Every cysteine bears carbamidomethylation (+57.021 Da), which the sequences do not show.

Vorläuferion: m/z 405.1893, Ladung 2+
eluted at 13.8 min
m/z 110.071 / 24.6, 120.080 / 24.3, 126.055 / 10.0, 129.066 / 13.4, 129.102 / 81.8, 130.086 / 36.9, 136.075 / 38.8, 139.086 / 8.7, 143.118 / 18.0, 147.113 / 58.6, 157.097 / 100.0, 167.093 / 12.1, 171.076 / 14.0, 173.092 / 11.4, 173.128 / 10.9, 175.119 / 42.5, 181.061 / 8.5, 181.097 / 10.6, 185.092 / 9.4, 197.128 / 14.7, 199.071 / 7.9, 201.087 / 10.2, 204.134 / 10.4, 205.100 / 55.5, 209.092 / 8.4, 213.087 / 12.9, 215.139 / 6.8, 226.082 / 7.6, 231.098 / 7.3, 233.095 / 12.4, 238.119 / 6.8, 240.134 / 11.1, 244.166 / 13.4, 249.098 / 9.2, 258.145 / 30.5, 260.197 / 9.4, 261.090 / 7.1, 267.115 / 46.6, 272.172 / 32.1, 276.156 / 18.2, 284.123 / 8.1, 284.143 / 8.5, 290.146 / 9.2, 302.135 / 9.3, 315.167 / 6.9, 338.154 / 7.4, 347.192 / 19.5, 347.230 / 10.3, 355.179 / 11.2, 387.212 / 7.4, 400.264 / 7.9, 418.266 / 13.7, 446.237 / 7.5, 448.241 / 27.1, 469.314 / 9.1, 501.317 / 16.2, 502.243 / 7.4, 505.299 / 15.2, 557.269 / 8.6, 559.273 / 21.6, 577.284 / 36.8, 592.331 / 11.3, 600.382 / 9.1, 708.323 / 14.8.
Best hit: TMETAEK
Certainty: 0.99
Chemical formula: C32H56N8O14S; Mass error: +0.5 ppm; Matched intensity: 37%; Bond coverage: 6 of 6; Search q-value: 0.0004; From protein: SURP and G-patch domain-containing protein 2 (SUGP2, Q8IX01); Protein positions: 784-790; Species: Homo sapiens; Observed mass: 808.364 Da; Order not fixed by the main ion series: none
Fragment ions:
ion	m/z
y1	147.113
y2	276.156
y3	347.192
y4	448.241
y5	577.284
y6	708.323
b2	233.095
y1-H2O	129.102
y1-NH3	130.086
y2-H2O	258.145
y5-H2O	559.273
a2	205.100
internal ETA-H2O	284.123
internal ETA	302.135

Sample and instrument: Biological source: Homo sapiens. Sample conditions: strain: HEK293T; material: cells; genotype: overexpression of Flag-tagged Amuc_2172; treatment: bait: Flag-Amuc_2172; extract: anti-Flag immunoprecipitation. Enzyme used for proteolysis: trypsin. Spectra from Orbitrap Fusion Lumos, fragmentation method HCD.